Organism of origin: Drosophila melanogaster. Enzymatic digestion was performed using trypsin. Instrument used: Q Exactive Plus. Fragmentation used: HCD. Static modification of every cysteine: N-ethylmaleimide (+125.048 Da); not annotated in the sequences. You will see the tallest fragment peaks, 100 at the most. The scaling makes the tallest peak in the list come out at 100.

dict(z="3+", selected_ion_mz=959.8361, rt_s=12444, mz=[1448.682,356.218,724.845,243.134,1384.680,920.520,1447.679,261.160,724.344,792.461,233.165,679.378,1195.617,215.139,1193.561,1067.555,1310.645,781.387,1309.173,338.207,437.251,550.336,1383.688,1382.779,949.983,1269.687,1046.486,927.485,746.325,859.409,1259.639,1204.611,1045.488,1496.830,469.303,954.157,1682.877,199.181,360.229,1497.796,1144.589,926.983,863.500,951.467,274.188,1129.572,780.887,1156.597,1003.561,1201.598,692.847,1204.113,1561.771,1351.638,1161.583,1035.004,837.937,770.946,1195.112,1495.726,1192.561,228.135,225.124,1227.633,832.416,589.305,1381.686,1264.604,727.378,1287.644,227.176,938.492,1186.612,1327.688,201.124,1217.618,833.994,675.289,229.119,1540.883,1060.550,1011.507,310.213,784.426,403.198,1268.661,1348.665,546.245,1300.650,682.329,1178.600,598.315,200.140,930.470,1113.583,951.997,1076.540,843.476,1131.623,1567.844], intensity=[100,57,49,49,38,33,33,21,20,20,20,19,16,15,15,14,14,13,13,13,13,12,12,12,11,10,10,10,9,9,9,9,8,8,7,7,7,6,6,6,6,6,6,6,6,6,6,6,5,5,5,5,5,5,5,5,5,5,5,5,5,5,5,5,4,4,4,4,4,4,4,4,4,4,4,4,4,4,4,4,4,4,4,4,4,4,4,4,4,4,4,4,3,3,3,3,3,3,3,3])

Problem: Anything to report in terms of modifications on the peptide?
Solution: The answer is yes: oxidation on M17.

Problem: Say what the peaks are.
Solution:
ion	m/z
a2	233.165
b2	261.160
y2	274.188
b3	360.229
y3	437.251
y4	550.336
y10-H2O++	589.305
y10++	598.315
y5	679.378
b14++	784.426
y6	792.461
b7	843.476
y7	863.500
y8	920.520
precursor-NH3+++	954.157
y9-CH4SO	1003.561
b19-NH3++	1035.004
y9	1067.555
y10-CH4SO	1131.623
y20++	1144.589
b10	1156.597
y10-NH3	1178.600
y21-NH3++	1186.612
y21++	1195.112
y10	1195.617
y22-CH4SO++	1227.633
y22++	1259.639
b11	1269.687
y23-NH3++	1300.650
y23++	1309.173
y11	1310.645
y12	1381.686
b12	1382.779
y13	1495.726
b13	1496.830
b14	1567.844
b15	1682.877

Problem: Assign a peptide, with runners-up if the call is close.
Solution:
1. FLVETPRPSELLNADQM[Oxidation]GAIELYVR | high
Probably co-isolated: ELLLPSAFWIAEM[Oxidation]HSR, charge 2, m/z 958.49; its peaks: b2 243.134, b3 356.218, b4 469.303, y4 546.245, y5 675.289, y6 746.325, y7 859.409, y8 1045.488, y9 1192.561, y12 1447.679